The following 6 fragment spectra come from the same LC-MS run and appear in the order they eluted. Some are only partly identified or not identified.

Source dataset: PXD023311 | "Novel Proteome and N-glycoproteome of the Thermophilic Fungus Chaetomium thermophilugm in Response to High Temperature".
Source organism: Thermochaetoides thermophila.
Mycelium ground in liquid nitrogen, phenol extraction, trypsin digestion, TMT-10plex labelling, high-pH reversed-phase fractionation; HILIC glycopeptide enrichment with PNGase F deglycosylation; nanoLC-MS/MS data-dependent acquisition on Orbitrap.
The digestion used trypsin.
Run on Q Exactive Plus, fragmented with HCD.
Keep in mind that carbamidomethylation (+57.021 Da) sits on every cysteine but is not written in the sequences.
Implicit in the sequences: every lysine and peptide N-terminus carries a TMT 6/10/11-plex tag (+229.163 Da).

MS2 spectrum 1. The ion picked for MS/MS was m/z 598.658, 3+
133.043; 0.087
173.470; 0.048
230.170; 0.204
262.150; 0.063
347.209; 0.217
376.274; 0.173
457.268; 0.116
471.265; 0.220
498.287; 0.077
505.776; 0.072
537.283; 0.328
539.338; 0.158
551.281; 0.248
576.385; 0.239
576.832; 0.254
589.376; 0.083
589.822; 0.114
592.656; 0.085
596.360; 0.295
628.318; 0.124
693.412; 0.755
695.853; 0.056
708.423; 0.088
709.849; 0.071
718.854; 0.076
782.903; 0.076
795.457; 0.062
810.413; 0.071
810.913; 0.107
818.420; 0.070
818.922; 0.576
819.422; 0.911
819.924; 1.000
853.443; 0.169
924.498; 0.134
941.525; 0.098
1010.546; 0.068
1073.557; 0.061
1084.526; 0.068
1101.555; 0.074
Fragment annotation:
y1	376.27
y2	539.34
y3	596.36
y4	693.41
y4++	347.21
y5	853.44
b6	941.53
b6++	471.27
b7	1101.56
b7++	551.28
b9++	628.32
b10++	709.85
b2-NH3	498.29
b4-NH3	708.42
b5-NH3	795.46
b6-NH3	924.50
b7-NH3	1084.53
a7	1073.56
prec-H2O+++	592.66
immonium C(cam)	133.04
intact tag	230.17
Potential peptides:
- ERPLSECPGYK - firm
Mods: only the fixed ones | Protein's organism: Chaetomium thermophilum | Termini: one end was not made by the enzyme

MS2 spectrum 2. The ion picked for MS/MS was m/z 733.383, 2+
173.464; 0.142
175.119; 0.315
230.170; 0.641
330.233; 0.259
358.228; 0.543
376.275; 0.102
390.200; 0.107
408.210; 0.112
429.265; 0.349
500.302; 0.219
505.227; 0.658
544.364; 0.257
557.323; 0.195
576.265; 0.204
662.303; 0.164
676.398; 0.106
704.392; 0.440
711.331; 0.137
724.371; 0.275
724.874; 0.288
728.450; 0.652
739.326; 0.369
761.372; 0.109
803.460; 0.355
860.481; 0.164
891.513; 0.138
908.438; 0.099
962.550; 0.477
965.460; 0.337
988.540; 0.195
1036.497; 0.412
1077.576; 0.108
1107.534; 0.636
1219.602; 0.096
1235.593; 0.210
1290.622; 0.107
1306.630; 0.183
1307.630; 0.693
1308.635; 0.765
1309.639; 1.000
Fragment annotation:
y1	175.12
y6	662.30
y7	761.37
y8	908.44
y9	965.46
y10	1036.50
y11	1107.53
b1	358.23
b2	429.27
b3	500.30
b4	557.32
b5	704.39
b6	803.46
b7	860.48
b8	988.54
b10	1219.60
a1	330.23
a5	676.40
prec-NH3++	724.37
intact tag	230.17
prec-NH3++ iso1	724.87
Potential peptides:
- QAAGFVGQCAAR as its M+1 isotope - firm
Mods: only the fixed ones | Protein's organism: Chaetomium thermophilum

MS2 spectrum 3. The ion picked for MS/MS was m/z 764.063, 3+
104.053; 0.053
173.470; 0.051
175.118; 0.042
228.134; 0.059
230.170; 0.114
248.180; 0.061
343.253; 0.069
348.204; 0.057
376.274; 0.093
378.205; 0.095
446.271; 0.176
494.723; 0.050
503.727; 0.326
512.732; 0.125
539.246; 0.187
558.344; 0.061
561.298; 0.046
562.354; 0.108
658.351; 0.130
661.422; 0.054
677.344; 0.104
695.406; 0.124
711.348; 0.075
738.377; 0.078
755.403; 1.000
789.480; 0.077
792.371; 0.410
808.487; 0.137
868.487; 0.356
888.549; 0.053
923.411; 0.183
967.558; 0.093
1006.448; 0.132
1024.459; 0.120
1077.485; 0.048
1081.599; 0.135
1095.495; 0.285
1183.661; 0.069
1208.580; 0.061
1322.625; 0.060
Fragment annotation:
y1	175.12
y4	446.27
y5	561.30
y6	658.35
y7	755.40
y7++	378.21
y8	868.49
y9	967.56
y10	1081.60
b4	677.34
b5	792.37
b6	923.41
b7	1024.46
b8	1095.50
b9	1208.58
b10	1322.63
y7-NH3	738.38
b7-H2O	1006.45
b8-H2O	1077.49
internal LN	228.13
immonium M	104.05
intact tag	230.17
Potential peptides:
- AFNDDMTALNVLPPDAVTR as its M+1 isotope - firm
Mods: only the fixed ones | Protein's organism: Chaetomium thermophilum

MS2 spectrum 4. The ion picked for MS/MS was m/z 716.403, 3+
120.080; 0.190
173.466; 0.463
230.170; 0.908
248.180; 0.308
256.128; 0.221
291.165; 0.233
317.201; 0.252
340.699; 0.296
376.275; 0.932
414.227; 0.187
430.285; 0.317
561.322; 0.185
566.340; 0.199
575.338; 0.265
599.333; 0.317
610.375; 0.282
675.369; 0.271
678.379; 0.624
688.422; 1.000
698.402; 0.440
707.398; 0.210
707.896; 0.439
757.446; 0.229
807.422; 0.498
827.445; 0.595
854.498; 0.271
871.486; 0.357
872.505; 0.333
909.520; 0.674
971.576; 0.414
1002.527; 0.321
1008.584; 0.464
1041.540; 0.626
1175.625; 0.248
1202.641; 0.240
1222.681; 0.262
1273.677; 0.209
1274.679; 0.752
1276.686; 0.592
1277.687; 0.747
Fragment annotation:
y1	376.28
y4	678.38
y5	807.42
y9	1175.63
b3	575.34
b4	688.42
b6	872.51
b7	971.58
b6-H2O	854.50
internal PAS	256.13
immonium F	120.08
intact tag	230.17
Potential peptides:
- TPFIPSVPASLEGNMK as its M+1 isotope - good
Mods: only the fixed ones | Protein's organism: Chaetomium thermophilum

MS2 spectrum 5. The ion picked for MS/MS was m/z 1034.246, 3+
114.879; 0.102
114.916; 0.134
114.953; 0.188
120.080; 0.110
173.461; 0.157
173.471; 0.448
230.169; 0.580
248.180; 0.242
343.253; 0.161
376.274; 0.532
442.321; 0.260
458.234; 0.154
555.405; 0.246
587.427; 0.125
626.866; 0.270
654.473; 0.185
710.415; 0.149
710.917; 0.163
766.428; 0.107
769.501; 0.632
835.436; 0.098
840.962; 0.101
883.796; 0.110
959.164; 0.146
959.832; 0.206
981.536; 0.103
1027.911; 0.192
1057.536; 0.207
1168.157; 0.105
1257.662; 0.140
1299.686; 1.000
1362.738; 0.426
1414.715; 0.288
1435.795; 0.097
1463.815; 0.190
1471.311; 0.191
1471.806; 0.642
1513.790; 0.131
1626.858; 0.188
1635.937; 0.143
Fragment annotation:
y1	376.27
y4	766.43
y6++	626.87
y10++	840.96
b1	587.43
b8++	710.42
b17++	1362.74
prec-H2O+++	1027.91
immonium F	120.08
intact tag	230.17
b8++ iso1	710.92
Potential peptides:
- KSLELFNEIAEDKEQFDK as its M+1 isotope - fair

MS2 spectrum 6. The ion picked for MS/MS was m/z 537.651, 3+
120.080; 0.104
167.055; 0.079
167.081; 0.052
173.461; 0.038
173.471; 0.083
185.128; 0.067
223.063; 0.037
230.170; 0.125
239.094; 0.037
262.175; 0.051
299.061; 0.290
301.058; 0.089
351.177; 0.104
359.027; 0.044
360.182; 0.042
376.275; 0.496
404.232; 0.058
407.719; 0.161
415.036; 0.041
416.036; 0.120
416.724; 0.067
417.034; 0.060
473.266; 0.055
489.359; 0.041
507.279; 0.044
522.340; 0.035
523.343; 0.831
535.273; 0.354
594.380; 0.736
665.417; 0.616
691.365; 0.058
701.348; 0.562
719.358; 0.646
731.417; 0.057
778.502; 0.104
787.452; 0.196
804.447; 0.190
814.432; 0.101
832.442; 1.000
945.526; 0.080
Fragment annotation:
y1	376.28
y2	523.34
y2++	262.18
y3	594.38
y4	665.42
y5	778.50
b2	404.23
b3	535.27
b5	719.36
b6	832.44
b7	945.53
b5-H2O	701.35
b6-H2O	814.43
a3	507.28
a5	691.37
a6	804.45
internal LA	185.13
immonium F	120.08
intact tag	230.17
Potential peptides:
- SSMPSLLAAFK as its M+1 isotope - firm
Mods: only the fixed ones | Protein's organism: Chaetomium thermophilum